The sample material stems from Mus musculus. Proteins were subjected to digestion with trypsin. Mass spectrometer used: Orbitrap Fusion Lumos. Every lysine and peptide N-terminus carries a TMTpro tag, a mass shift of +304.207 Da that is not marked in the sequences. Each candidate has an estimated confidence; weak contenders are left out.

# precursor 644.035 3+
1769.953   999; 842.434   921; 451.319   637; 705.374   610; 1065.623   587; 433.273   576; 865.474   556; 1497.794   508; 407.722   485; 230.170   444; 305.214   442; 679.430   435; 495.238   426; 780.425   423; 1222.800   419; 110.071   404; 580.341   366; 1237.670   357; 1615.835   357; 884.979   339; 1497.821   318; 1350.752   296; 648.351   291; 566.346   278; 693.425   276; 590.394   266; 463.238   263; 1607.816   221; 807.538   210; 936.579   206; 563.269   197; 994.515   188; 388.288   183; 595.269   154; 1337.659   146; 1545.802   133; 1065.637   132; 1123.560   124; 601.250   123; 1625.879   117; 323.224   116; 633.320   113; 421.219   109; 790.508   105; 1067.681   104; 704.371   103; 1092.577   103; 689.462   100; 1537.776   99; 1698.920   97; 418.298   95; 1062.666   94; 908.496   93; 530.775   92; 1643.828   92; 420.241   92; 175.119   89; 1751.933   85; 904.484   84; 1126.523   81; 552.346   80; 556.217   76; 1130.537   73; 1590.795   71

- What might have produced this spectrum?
  QFLGDEETVRK (confidence 0.99)

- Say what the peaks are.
  451.319 → y1
807.538 → y4
936.579 → y5
1065.623 → y6
1237.670 → y8
1350.752 → y9
1497.821 → y10
433.273 → b1
580.341 → b2
693.425 → b3
865.474 → b5
994.515 → b6
1123.560 → b7
590.394 → y2-NH3
689.462 → y3-NH3
790.508 → y4-NH3
552.346 → a2
305.214 → intact tag

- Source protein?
  Phosphoglycerate mutase 1 (Pgam1, Q9DBJ1), residues 231 to 241.